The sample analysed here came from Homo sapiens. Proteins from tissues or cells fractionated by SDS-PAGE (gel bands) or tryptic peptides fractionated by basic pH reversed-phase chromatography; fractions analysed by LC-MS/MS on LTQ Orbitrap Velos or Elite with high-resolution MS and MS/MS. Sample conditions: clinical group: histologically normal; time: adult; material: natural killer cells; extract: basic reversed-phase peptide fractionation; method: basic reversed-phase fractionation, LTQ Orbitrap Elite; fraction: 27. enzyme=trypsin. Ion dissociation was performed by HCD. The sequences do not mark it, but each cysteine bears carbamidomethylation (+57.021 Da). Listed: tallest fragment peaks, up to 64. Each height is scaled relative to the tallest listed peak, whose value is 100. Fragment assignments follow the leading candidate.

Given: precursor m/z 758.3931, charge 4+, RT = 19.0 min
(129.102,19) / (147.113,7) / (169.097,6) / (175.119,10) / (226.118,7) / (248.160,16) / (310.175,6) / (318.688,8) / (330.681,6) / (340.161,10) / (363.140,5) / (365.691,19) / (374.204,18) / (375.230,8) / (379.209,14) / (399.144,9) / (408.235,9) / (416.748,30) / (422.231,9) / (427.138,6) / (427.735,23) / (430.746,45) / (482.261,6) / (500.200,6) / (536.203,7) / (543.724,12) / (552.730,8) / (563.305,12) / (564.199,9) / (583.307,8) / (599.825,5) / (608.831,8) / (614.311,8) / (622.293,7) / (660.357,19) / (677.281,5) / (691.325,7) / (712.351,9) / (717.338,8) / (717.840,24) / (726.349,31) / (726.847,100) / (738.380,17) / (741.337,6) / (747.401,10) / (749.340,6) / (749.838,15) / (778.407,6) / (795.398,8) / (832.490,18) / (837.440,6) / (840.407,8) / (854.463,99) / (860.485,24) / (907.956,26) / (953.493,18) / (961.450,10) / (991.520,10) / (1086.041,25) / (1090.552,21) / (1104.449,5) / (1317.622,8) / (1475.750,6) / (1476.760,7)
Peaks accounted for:
ion	m/z
y1 +R	175.12
y5	563.31
y6 +P	660.36
y6 2+	330.68
y7 2+ +P	379.21
y8 +P	854.46
y8 2+	427.74
y9 +H	991.52
y14	1475.75
y14 2+	738.38
y15 2+ +N	795.40
y17 2+ +PQ	907.96
y21 2+	1086.04
b5 2+	310.18
b6 +Q	747.40
b6 2+	374.20
b7 +I	860.49
b7 2+	430.75
b11 2+	608.83
b14 2+ +PQN	778.41
y8-NH3	837.44
b6-NH3 2+	365.69
b7-NH3 2+	422.23
b11-H2O 2+	599.83
a7	832.49
internal PA	169.10
internal PQ	226.12
internal PQN	340.16
internal PATSQH	622.29
y14 13C	1476.76
Candidate: [+43.0058]-GRKPHQIPASTPQNPATSQHPPPPPGHR (90%)
Matched intensity: 51% | Bonds covered: 12 of 27 | Source protein: T-cell surface antigen CD2 (CD2, P06729) | Neutral mass: 3029.543 Da | Order not fixed by the main ion series: G1-H5, P8-T11, P12-Q13, P15-Q19, P24-H27